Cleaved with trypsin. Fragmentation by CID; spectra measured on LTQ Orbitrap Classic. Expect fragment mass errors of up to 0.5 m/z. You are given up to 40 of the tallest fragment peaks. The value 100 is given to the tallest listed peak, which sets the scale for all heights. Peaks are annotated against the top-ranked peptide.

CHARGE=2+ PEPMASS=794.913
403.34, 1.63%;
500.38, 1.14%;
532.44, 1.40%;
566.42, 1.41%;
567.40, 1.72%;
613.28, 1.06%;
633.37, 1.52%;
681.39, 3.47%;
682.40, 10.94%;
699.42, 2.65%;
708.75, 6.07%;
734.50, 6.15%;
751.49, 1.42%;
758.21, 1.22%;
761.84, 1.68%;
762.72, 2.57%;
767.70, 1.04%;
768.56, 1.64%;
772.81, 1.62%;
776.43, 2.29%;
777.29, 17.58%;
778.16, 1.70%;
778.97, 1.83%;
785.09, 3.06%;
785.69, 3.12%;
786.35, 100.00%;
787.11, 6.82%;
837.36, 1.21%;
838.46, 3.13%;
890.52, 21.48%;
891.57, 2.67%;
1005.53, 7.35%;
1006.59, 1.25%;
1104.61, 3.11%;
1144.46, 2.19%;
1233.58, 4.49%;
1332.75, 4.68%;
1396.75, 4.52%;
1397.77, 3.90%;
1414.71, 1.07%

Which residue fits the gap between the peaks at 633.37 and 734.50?
The step is 101.13; threonine (T) has residue mass 101.05 and matches it.

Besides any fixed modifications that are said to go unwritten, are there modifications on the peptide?
No, nothing to report.

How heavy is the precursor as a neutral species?
The calculation (m/z − 1.00728) × 2 returns 1587.811 Da.

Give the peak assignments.
633.37 [y5]; 734.50 [y6]; 890.52 [y8]; 1005.53 [y9]; 1104.61 [y10]; 1233.58 [y11]; 1332.75 [y12]; 699.42 [b6]; 1414.71 [b13]; 566.42 [b5-H2O]; 567.40 [b5-NH3]; 681.39 [b6-H2O]; 682.40 [b6-NH3]; 838.46 [b8-NH3]; 1396.75 [b13-H2O]; 786.35 [precursor-H2O++]; 891.57 [y8 isotope]; 1006.59 [y9 isotope]

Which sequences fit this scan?
QKVEVDGVTTELDR
How sure: 99%
Close rivals: nothing close

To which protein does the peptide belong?
Outer membrane beta-barrel protein (DW011_20755, A0A173UHZ4), residues 110 to 123 (other genes whose proteins hold it: 1).

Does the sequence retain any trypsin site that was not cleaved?
Count: 1. Location: after K2.

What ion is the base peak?
mz=786.35; ion=precursor-H2O++; description=the whole peptide after loss of water